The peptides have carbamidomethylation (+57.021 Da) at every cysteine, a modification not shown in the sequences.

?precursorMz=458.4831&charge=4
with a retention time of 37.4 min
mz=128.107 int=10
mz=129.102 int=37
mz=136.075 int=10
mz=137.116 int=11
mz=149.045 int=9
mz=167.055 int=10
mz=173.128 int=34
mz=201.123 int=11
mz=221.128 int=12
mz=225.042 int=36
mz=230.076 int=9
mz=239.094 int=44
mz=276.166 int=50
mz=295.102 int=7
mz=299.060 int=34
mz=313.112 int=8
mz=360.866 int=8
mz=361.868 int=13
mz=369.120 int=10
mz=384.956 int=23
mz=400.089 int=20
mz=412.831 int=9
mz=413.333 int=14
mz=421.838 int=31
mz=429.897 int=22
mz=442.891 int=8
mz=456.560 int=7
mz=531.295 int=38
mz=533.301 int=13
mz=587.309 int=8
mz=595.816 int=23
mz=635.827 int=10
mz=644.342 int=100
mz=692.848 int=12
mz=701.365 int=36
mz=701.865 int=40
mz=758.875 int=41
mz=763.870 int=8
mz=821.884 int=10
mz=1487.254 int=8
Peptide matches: {"VTNDNPECRLVKETR": 0.99}
Theoretical neutral mass: 1829.9054 Da | Precursor error: -1.1 ppm | Matched intensity: 52% | Bond coverage: 8 of 14 | Precursor neutral mass: 1829.903 Da | Stretches of unproven order: V1-T2, C8-V11, K12-E13, T14-R15
Peak identities: 276.166 = y2 +TR; 533.301 = y4 +KE; 531.295 = y8^2; 595.816 = y9^2 +E; 644.342 = y10^2 +P; 429.897 = y10^3; 701.365 = y11^2 +N; 758.875 = y12^2 +D; 201.123 = b2 +VT; 635.827 = y10-NH3^2; 692.848 = y11-NH3^2; 173.128 = a2; 230.076 = internal ND; 701.865 = y11^2+i

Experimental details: Taxonomy: Homo sapiens. The study asks how the phosphatase POPX2 influences later stages of cancer metastasis, possibly through angiogenesis. The secretome of POPX2-knockdown and control MDA-MB-231 breast cancer cells was compared by SILAC quantitative proteomics, with three sample sets each split into fractions. Sample details: strain: MDA-MB-231; material: conditioned medium (secretome); method: SILAC, Q Exactive. The proteins were cleaved with trypsin. Which fragmentation method? HCD.